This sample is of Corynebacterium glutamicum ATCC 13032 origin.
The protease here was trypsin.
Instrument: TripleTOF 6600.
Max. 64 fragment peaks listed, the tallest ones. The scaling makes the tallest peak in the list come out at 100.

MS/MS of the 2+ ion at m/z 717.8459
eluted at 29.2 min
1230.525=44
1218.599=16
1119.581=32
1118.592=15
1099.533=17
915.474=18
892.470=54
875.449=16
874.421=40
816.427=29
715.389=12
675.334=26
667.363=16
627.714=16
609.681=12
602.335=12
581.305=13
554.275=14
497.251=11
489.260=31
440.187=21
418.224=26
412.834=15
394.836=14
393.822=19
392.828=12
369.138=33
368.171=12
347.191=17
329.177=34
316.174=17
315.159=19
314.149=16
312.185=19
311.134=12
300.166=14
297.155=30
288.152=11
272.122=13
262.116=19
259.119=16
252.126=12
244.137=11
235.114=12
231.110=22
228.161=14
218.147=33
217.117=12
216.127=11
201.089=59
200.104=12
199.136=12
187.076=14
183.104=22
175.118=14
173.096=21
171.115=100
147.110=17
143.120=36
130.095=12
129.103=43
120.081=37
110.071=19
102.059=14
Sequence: VAEFNAQADAAEAK (99%)
Modifications: none | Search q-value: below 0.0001 | From protein: DNA repair ATPase (cgR_1776, A0AB72VBL6) | Organism: Corynebacterium glutamicum | Observed mass: 1433.677 Da | Order taken from the database: V1-A2, E3-N5, A6-Q7, A8-D9
Marked peaks:
mz,ion
120.081,imm(F)
129.103,y1-H2O
143.120,a2
147.110,y1
171.115,b2
218.147,y2
272.122,internal AAE
329.177,y3-H2O
347.191,y3
418.224,y4
489.260,y5
675.334,y7
874.421,y9